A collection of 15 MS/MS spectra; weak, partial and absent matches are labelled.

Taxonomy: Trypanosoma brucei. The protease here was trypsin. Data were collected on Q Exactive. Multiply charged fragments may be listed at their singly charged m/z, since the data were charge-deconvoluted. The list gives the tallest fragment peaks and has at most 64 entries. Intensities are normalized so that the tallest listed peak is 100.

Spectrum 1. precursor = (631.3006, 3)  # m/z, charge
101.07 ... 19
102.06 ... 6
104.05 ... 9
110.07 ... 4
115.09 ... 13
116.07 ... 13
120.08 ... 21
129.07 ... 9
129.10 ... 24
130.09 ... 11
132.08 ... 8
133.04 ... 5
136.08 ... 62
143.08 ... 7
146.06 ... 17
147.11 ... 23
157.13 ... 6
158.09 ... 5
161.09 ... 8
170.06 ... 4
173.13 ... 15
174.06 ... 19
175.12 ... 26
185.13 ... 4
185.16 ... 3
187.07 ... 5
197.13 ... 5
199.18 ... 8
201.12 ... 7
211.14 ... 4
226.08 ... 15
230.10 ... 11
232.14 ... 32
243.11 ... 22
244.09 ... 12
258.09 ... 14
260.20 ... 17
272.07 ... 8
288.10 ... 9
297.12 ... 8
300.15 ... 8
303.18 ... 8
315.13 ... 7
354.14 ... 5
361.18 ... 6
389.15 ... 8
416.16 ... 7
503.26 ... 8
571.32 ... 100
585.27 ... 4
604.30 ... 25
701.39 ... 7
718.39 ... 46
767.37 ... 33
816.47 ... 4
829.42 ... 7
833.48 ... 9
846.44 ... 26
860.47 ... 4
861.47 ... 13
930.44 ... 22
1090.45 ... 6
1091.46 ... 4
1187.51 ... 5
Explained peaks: 175.12: y1 +R | 303.18: y2 +Q | 503.26: y4 +AE | 604.30: y5 +T | 767.37: y6 +Y | 930.44: y7 +Y | 1187.51: y9 +PC[Carbamidomethyl] | 389.15: b3 +EC[Carbamidomethyl]V | 158.09: y1-NH3 | 272.07: b2-H2O | 585.27: b5-H2O | 102.06: a1 | 101.07: immonium Q | 133.04: immonium C(cam) | 136.08: immonium Y
Rank 1: EC[Carbamidomethyl]VLTVPC[Carbamidomethyl]YYTAEQR with an M+3 precursor
Estimated confidence: 90%
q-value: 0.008
Precursor neutral mass: 1890.880 Da (M+3 peak)
Order not shown by the fragments: E1-V3, L4-V6, P7-C8, A12-E13

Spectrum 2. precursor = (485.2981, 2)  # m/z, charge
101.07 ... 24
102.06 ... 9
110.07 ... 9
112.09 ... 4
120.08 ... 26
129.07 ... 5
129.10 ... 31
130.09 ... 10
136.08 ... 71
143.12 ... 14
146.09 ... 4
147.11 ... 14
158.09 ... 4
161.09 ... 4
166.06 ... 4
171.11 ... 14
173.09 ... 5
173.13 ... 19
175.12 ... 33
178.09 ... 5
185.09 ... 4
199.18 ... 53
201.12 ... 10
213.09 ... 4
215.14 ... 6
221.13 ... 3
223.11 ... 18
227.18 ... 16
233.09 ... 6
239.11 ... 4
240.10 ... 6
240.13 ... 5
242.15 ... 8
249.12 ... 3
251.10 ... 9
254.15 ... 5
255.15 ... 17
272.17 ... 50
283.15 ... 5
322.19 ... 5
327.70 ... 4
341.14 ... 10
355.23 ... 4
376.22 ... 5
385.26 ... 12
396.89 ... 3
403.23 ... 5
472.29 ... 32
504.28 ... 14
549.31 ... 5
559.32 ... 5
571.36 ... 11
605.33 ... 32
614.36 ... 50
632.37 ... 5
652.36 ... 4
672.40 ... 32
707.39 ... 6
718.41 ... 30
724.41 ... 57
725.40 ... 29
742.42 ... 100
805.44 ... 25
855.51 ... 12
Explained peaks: 175.12: y1 +R | 272.17: y2 +P | 385.26: y3 +L | 614.36: y5 +QT | 742.42: y6 +Q | 855.51: y7 +L | 227.18: b2 +LL | 355.23: b3 +Q | 158.09: y1-NH3 | 255.15: y2-NH3 | 724.41: y6-H2O | 725.40: y6-NH3 | 199.18: a2 | 215.14: int. TL | 242.15: int. LQ | 101.07: immonium Q | 112.09: immonium R-NH3
Rank 1: LLQQTLPR with an M+1 precursor
Estimated confidence: 99%
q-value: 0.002
Precursor neutral mass: 968.582 Da (M+1 peak)
Order not shown by the fragments: Q4-T5

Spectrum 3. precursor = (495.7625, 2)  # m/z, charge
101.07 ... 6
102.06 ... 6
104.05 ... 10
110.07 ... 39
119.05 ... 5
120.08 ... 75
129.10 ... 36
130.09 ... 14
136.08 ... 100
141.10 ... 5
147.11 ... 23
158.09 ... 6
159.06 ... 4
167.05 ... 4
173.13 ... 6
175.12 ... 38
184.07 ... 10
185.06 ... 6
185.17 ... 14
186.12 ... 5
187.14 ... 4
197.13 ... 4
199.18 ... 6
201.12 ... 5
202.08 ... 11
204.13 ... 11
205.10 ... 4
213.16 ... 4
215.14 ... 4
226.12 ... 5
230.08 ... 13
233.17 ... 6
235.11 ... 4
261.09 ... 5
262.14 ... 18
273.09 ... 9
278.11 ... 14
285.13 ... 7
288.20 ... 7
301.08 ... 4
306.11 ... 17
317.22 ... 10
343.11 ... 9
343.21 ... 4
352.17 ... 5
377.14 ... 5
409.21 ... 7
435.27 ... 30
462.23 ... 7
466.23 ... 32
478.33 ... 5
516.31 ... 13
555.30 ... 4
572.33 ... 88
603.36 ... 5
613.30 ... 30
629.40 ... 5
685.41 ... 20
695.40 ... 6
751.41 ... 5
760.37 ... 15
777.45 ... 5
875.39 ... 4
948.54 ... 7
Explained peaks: 175.12: y1 +R | 288.20: y2 +I | 435.27: y3 +F | 572.33: y4 +H | 685.41: y5 +L | 343.21: y5^2+ | 306.11: b2 +[Formyl]-NY | 352.17: b5^2+ +LHF | 158.09: y1-NH3 | 555.30: y4-NH3 | 278.11: a2 | 285.13: int. HF | 110.07: immonium H | 120.08: immonium F | 136.08: immonium Y
Rank 1: [Formyl]-NYLHFIR
Estimated confidence: 85%
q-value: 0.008
Precursor neutral mass: 989.510 Da
Order not shown by the fragments: N1-Y2

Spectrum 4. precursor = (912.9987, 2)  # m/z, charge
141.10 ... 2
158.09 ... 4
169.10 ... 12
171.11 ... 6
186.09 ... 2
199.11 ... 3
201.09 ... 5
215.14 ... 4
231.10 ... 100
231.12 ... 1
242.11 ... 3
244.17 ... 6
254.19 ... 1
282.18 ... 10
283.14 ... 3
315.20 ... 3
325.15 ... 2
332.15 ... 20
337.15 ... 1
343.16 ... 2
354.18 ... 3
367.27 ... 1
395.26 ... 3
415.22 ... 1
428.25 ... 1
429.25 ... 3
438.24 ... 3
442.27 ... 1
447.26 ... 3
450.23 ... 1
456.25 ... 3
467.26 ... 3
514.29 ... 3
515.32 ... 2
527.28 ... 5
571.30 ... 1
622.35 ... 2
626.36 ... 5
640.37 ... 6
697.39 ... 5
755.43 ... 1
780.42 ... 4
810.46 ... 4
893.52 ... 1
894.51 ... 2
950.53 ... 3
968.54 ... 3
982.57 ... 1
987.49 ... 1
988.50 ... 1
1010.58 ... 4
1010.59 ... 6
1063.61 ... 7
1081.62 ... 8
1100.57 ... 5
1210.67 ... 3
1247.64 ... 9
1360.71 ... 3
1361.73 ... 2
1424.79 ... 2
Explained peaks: 231.10: y2 +PD | 332.15: y3 +T | 171.11: b2 +VA | 626.36: b7 | 697.39: b8 +A | 810.46: b9 +L | 968.54: b11 +GT | 1081.62: b12 +L | 950.53: b11-H2O | 1063.61: b12-H2O | 141.10: int. AP-CO | 169.10: int. AP | 199.11: int. TP | 201.09: int. AE | 215.14: int. TI | 242.11: int. PGS | 343.16: int. PGST | 415.22: int. AEIT | 456.25: int. PGSTI | 527.28: int. PGSTIA
Rank 1: VAPGSTIALGTLVAEITPD
Estimated confidence: 90%
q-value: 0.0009
Precursor neutral mass: 1823.983 Da
Order not shown by the fragments: V1-A2, P3-I7, G10-T11, V13-I16, P18-D19

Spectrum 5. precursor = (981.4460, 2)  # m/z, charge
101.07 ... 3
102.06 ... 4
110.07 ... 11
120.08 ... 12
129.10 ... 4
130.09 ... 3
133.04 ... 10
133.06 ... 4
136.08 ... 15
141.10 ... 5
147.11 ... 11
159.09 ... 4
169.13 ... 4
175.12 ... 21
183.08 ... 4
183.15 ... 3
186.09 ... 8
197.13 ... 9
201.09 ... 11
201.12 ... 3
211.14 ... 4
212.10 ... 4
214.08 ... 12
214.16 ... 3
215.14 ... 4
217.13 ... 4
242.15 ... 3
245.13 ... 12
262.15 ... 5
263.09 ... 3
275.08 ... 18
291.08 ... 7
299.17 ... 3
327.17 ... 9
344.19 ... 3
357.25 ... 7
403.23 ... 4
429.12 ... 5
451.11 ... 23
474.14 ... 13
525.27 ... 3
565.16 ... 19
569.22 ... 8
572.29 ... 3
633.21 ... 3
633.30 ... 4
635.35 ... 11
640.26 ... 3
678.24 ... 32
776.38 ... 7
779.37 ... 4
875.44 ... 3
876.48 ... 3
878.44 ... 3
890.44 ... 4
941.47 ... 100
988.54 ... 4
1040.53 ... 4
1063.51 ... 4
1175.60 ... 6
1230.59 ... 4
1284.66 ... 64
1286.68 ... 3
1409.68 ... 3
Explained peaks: 175.12: y1 +R | 403.23: y3 +VE | 941.47: y9 | 1040.53: y10 +V | 1284.66: y12 +PF | 291.08: b2 +C[Pyro-carbamidomethyl]F | 451.11: b3 +C[Carbamidomethyl] | 565.16: b4 +N | 678.24: b5 +L | 263.09: a2 | 169.13: int. VP-CO | 183.15: int. LP-CO | 197.13: int. VP | 211.14: int. LP | 217.13: int. PF-CO | 245.13: int. PF | 275.08: int. C[Carbamidomethyl]N | 327.17: int. ASPA | 344.19: int. PFV | 102.06: immonium E | 120.08: immonium F | 133.04: immonium C(cam)
Rank 1: C[Pyro-carbamidomethyl]FC[Carbamidomethyl]NLPFVPASPADVER
Estimated confidence: 75%
Precursor neutral mass: 1960.877 Da

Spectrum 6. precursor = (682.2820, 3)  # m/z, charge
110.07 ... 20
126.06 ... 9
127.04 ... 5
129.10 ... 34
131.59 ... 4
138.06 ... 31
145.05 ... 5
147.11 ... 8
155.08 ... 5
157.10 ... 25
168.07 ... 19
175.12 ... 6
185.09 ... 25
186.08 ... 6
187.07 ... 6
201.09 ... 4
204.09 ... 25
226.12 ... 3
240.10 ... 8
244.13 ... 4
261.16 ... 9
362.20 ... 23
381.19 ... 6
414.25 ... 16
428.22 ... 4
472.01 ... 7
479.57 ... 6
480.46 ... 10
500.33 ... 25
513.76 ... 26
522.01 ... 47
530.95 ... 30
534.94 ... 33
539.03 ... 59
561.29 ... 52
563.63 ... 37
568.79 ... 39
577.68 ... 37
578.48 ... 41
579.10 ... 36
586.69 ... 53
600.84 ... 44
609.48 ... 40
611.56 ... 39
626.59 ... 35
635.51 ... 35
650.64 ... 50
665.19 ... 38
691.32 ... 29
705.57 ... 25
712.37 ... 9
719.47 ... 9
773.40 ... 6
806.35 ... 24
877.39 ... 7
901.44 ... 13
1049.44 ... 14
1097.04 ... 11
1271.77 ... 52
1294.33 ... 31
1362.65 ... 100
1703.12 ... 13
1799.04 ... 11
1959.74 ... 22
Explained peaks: 147.11: y1 +K | 261.16: y2 +N | 362.20: y3 +T | 691.32: y6 +EAE | 806.35: y7 +D | 877.39: y8 +A | 1049.44: y10 +GD | 185.09: b2 +SP | 428.22: b5 +SGV | 129.10: y1-H2O | 157.10: a2 | 244.13: a3 | 110.07: immonium H
Rank 1: SPSGVHSDNN[Deamidated]GDADEAETNK
Estimated confidence: 80%
Other possibilities: SPSGVHSDN[Deamidated]NGDADEAETNK (confidence 10%)
Precursor neutral mass: 2043.824 Da

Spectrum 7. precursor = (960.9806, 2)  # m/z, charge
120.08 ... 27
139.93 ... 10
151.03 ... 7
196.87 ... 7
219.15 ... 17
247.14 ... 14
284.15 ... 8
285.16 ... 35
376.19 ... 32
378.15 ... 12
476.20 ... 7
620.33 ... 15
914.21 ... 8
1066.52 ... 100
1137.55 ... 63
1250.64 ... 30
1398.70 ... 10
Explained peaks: 1066.52: y10 | 1137.55: y11 +A | 1250.64: y12 +I | 247.14: b2 +FV | 376.19: b3 +E | 219.15: a2 | 120.08: immonium F
Rank 1: FVEFFIAPSFDASSISR with an M+1 precursor
Estimated confidence: 90%
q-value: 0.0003
Precursor neutral mass: 1919.947 Da (M+1 peak)
Order not shown by the fragments: F1-V2, P8-R17

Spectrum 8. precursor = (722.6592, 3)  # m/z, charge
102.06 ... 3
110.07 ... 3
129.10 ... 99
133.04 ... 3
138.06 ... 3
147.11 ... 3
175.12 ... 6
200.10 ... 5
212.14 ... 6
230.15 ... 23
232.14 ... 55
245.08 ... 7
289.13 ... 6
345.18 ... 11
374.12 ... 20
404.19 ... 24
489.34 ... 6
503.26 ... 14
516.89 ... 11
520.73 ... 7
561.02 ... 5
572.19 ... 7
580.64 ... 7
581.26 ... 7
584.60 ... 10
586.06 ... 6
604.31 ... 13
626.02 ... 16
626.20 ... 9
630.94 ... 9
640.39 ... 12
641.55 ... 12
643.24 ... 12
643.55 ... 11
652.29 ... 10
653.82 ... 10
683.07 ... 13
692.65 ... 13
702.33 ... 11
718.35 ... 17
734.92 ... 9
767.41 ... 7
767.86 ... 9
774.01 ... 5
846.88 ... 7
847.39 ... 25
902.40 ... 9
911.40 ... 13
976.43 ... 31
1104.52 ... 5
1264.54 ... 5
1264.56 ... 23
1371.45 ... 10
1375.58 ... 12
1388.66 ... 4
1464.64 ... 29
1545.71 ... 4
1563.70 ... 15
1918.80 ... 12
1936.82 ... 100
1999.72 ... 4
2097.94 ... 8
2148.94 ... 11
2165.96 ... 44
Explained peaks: -
Rank 1: no peptide assigned
Precursor neutral mass: 2164.956 Da

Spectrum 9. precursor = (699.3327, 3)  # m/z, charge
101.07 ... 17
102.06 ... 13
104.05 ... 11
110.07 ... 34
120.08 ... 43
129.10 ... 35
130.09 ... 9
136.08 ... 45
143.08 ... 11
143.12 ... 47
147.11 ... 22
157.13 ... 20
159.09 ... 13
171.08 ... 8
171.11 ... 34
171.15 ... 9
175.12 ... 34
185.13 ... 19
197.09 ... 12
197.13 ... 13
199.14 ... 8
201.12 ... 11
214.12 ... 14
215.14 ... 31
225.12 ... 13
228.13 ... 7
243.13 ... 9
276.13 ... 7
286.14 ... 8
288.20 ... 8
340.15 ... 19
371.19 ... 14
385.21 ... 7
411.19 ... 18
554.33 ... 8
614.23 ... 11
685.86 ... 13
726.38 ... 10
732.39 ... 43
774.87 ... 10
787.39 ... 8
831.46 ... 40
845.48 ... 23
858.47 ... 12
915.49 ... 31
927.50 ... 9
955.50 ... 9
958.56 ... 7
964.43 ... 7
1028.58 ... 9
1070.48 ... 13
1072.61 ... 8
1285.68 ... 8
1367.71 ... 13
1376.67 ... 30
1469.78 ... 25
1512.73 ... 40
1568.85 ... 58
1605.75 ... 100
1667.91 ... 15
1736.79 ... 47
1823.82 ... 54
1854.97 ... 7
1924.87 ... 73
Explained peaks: 175.12: y1 +R | 831.46: y6 | 1376.67: y11 | 774.87: y13^2+ +GD | 1605.75: y14 +G | 1736.79: y15 +M | 1823.82: y16 +S | 1924.87: y17 +T | 171.11: b2 +AV | 143.12: a2 | 102.06: immonium E | 104.05: immonium M | 159.09: immonium W
Rank 1: AVTSMGGDMAEVDWSNIRR with an M+1 precursor
Estimated confidence: 65%
Precursor neutral mass: 2094.976 Da (M+1 peak)

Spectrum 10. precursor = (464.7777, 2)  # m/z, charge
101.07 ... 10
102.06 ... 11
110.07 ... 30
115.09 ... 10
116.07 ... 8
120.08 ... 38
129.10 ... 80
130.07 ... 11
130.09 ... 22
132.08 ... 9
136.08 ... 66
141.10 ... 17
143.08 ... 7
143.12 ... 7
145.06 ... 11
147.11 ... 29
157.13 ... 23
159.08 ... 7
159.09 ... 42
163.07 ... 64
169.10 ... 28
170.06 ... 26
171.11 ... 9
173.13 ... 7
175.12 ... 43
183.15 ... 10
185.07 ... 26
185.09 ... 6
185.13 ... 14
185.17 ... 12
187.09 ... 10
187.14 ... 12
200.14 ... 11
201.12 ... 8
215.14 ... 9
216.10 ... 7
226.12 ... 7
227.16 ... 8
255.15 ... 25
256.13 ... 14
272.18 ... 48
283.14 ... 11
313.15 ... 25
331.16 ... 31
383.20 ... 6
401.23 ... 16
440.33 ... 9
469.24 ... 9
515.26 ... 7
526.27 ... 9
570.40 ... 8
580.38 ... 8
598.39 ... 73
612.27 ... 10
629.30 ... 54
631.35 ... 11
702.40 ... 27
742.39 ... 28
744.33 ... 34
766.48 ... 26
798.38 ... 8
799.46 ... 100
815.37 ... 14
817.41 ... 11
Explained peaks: 163.07: y2 +SG | 331.16: y4 +PA | 440.33: b4 | 598.39: b6 +SA | 766.48: b8 +PA | 145.06: y2-H2O | 216.10: y3-H2O | 313.15: y4-H2O | 580.38: b6-H2O | 570.40: a6
Rank 1: KVVISAPASG
Estimated confidence: 50%
Precursor neutral mass: 927.541 Da

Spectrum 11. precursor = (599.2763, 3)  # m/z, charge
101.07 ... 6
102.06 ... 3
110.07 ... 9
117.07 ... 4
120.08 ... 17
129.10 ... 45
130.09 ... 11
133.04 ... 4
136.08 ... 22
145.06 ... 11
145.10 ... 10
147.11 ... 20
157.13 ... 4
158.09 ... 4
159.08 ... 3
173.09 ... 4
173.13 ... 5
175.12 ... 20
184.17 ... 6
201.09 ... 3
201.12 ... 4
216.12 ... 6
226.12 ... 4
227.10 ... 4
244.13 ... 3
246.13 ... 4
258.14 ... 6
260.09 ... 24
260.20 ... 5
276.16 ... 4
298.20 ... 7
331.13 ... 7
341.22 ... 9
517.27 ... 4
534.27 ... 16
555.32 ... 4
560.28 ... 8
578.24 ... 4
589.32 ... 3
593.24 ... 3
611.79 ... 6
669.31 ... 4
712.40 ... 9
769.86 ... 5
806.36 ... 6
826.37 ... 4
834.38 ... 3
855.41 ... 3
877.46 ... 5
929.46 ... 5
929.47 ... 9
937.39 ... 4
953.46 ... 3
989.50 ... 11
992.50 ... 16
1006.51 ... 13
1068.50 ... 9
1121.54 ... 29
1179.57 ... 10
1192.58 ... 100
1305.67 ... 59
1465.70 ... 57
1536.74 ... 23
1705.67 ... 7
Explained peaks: -
Rank 1: none found
Precursor neutral mass: 1794.807 Da

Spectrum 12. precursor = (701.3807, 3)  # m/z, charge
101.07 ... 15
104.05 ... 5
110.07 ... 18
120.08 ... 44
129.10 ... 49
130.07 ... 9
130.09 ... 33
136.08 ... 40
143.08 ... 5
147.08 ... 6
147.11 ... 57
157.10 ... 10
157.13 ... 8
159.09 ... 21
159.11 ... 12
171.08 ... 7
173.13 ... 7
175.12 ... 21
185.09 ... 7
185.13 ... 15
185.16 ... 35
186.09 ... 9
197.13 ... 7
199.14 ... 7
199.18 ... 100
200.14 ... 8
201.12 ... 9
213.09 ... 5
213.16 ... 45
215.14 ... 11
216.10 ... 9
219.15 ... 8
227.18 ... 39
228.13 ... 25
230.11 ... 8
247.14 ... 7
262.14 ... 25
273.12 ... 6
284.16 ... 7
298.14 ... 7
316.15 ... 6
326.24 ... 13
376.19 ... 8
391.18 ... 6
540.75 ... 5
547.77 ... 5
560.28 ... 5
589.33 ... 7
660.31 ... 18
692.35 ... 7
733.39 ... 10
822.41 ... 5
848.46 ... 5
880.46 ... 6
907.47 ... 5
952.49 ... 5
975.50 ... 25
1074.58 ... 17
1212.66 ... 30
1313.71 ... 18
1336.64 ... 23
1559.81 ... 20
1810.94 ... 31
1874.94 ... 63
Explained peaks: 147.11: y1 +K | 262.14: y2 +D | 391.18: y3 +E | 1212.66: y11 | 1313.71: y12 +T | 1559.81: y14 +M[Oxidation]V | 1874.94: y17 +DSL | 227.18: b2 +LL | 129.10: y1-H2O | 130.09: y1-NH3 | 199.18: a2 | 298.14: int. LDS-H2O | 316.15: int. LDS | 104.05: immonium M
Rank 1: LLDSLM[Oxidation]VTPSRPTVAIEDK with an M+1 precursor
Estimated confidence: 90%
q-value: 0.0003
Precursor neutral mass: 2101.120 Da (M+1 peak)
Order not shown by the fragments: D3-L5, M6-V7, P9-I16

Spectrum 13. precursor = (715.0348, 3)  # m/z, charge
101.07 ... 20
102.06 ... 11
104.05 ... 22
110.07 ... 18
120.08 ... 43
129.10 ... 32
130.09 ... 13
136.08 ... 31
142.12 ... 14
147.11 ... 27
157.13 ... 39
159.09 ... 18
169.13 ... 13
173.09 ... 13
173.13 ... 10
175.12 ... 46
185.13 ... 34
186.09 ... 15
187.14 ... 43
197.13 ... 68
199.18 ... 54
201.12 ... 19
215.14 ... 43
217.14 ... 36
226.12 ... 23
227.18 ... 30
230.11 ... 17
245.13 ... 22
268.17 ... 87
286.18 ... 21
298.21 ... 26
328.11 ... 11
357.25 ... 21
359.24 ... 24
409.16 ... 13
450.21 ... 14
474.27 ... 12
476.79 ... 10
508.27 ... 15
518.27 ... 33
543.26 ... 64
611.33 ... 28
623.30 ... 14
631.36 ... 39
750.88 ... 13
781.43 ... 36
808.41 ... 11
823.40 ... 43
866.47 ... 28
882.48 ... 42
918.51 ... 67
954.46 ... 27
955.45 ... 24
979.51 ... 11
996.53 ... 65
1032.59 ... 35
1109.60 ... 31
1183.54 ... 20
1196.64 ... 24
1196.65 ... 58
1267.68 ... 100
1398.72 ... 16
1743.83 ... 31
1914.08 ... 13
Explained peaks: 175.12: y1 +R | 359.24: y3 +AI | 474.27: y4 +D | 611.33: y5 +H | 781.43: y7 +GL | 882.48: y8 +T | 996.53: y9 +N | 1109.60: y10 +L | 1196.64: y11 +S | 1267.68: y12 +A | 1398.72: y13 +M | 1743.83: y16 +EDT | 215.14: b2 +LT | 286.18: b3 +A | 197.13: b2-H2O | 268.17: b3-H2O | 187.14: a2 | 157.13: int. AL-CO | 173.09: int. TA | 173.13: int. SL-CO | 185.13: int. AL | 201.12: int. SL | 102.06: immonium E | 104.05: immonium M | 110.07: immonium H
Rank 1: LTALEDTMASLNTGLHDAIR with an M+1 precursor
Estimated confidence: 99%
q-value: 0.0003
Precursor neutral mass: 2142.083 Da (M+1 peak)
Order not shown by the fragments: L1-T2, E5-T7, G14-L15, A18-I19

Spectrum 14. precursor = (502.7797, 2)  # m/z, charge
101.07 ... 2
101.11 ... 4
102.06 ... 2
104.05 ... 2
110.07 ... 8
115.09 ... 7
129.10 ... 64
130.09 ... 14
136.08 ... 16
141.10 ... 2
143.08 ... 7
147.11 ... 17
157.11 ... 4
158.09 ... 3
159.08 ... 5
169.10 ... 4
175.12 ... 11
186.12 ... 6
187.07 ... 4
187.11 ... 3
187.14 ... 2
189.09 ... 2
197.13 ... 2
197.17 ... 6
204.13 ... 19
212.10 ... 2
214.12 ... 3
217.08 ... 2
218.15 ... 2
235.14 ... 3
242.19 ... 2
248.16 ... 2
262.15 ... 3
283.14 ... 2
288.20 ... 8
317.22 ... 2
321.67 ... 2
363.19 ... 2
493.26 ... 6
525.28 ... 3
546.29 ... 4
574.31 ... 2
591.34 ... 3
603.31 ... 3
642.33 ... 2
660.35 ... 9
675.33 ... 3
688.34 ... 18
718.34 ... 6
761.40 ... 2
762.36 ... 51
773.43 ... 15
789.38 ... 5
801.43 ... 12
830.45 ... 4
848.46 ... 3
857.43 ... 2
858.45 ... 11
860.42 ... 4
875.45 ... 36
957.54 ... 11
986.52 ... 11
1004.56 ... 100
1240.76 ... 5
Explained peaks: 147.11: y1 +K | 204.13: y2 +G | 317.22: y3 +L | 848.46: y8 | 525.28: b5 | 688.34: b6 +Y | 801.43: b7 +L | 858.45: b8 +G | 129.10: y1-H2O | 130.09: y1-NH3 | 186.12: y2-H2O | 187.11: y2-NH3 | 830.45: y8-H2O | 660.35: a6 | 773.43: a7 | 1004.56: p | 101.11: immonium K | 136.08: immonium Y
Rank 1: RPAAT[Formyl]YLGK
Estimated confidence: 85%
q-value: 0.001
Precursor neutral mass: 1003.545 Da
Order not shown by the fragments: P2-T5

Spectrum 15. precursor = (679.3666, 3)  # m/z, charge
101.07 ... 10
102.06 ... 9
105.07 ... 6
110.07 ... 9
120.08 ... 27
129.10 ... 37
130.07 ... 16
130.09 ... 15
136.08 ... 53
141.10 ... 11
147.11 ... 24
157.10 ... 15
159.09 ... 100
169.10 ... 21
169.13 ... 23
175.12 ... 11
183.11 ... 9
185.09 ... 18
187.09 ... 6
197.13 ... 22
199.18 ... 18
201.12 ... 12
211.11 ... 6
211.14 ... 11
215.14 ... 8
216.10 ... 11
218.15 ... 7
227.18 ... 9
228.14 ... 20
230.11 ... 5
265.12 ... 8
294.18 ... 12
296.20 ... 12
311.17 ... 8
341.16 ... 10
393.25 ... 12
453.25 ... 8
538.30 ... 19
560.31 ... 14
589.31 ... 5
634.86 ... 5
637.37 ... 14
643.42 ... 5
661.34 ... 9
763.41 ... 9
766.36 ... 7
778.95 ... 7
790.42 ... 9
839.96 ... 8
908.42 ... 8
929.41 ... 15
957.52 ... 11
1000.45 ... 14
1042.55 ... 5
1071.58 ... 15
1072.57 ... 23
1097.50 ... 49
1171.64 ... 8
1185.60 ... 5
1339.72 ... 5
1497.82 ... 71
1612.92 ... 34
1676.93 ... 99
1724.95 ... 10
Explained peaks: 147.11: y1 +K | 218.15: y2 +A | 1185.60: y13 | 790.42: y17^2+ | 1676.93: y18 +P | 129.10: y1-H2O | 130.09: y1-NH3 | 201.12: y2-NH3 | 1612.92: y18-CH4SO | 341.16: b3-H2O | 228.14: int. GVA | 294.18: int. PPV | 296.20: int. PVV | 393.25: int. PPVV | 110.07: immonium H | 159.09: immonium W
Rank 1: ATWPPVVVGSVLGM[Oxidation]HGGGVAK with an M+1 precursor
Estimated confidence: 50%
Precursor neutral mass: 2035.078 Da (M+1 peak)